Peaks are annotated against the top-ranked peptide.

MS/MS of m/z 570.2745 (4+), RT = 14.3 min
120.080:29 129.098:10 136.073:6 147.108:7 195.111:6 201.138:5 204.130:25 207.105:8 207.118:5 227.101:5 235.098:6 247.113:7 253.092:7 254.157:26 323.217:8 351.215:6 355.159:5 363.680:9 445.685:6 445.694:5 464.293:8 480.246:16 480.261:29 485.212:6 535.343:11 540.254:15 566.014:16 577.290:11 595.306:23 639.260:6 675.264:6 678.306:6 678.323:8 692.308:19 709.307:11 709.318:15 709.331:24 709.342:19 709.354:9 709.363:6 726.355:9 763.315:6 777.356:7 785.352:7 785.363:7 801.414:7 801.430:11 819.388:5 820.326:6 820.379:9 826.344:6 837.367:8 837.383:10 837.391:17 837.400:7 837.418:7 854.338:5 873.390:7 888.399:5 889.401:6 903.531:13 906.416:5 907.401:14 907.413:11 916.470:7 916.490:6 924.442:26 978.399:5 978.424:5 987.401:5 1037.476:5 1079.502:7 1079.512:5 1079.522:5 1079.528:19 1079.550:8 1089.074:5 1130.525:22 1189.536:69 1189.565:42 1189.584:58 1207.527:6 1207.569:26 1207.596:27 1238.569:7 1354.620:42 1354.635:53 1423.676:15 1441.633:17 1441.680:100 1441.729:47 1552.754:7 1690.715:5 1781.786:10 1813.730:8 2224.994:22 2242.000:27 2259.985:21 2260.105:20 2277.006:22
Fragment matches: {"147.108": "y1 +K", "204.130": "y2 +G", "464.293": "y4 +FL", "535.343": "y5 +A", "801.430": "y7 +HE", "916.470": "y8 +D", "1079.512": "y9 +Y", "540.254": "y9^2", "1207.569": "y10 +Q", "1354.635": "y11 +F", "1441.680": "y12 +S", "785.363": "y13^2 +Q", "254.157": "b2 +RP", "351.215": "b3 +P", "480.261": "b4 +E", "595.306": "b5 +D", "709.331": "b6 +N", "355.159": "b6^2", "837.383": "b7 +Q", "924.442": "b8 +S", "692.308": "b17^3", "1189.565": "y10-H2O", "1423.676": "y12-H2O", "1552.754": "y13-NH3", "1781.786": "y15-NH3", "577.290": "b5-H2O", "819.388": "b7-H2O", "820.379": "b7-NH3", "906.416": "b8-H2O", "907.401": "b8-NH3", "323.217": "a3", "566.014": "precursor-NH3^4", "195.111": "int. PP", "227.101": "int. PE", "253.092": "int. DH", "485.212": "int. HEAF", "120.080": "immonium F", "136.073": "immonium Y"}
Ranking:
1) RPPEDNQSFQYDHEAFLGK, probability 0.99
Modifications: none
Precursor error: +10.4 ppm
Intensity explained: 45%
Organism: Homo sapiens
Order not shown by the fragments: R1-P2, H13-E14, F16-L17

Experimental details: Sample: Homo sapiens. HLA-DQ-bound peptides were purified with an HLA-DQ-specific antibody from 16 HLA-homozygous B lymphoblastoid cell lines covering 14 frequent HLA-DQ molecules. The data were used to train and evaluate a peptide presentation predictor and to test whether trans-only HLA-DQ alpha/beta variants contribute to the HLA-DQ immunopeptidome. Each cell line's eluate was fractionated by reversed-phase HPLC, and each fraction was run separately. The sample: run type: fraction series; strain: IHW09093; material: HLA-homozygous B lymphoblastoid cells; medium: RPMI with 15% fetal bovine serum and sodium pyruvate; extract: HLA-DQ-bound peptides (SPVL3 antibody affinity eluate); fraction: RP-HPLC fraction 20. Keep in mind that nobody digested this sample with a protease before measuring it. Instrument | TripleTOF 5600.